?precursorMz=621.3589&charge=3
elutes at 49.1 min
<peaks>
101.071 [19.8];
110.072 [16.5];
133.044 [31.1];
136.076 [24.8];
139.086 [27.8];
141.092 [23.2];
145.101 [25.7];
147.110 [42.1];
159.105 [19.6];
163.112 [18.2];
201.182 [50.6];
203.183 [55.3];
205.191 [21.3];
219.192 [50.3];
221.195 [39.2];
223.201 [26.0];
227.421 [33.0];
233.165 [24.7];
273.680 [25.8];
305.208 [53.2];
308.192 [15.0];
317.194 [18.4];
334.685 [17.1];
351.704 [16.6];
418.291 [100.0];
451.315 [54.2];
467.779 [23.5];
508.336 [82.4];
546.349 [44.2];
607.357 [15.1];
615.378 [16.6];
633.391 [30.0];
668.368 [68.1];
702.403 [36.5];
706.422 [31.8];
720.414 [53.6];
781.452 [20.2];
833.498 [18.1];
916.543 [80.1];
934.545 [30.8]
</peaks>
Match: [iTRAQ8plex]-IQSSITFLC[Carbamidomethyl]GK[iTRAQ8plex]
ID confidence: almost certain, 99%
Elemental formula: C69[13C]14H140N20[15N]2O23S
Calculated monoisotopic mass: 1861.0593 Da
Mass error: -2.4 ppm
Intensity explained: 54%
Bonds covered: 10 of 10
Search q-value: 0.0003
What each peak is:
451.315	y1+
508.336	y2+
668.368	y3+
334.685	y3++
781.452	y4+
418.291	b1+
546.349	b2+
633.391	b3+
720.414	b4+
833.498	b5+
934.545	b6+
615.378	b3-H2O+
702.403	b4-H2O+
916.543	b6-H2O+
101.071	imm Q
133.044	imm C(cam)
305.208	tag ion

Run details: Organism(s): Capra hircus. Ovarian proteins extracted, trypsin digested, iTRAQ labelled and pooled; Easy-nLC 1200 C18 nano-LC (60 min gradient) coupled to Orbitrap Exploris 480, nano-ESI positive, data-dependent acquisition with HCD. Sample details: strain: Anhui white goat; material: ovary; itraq mix: prepubertal and pubertal ovaries. For digestion, trypsin was used.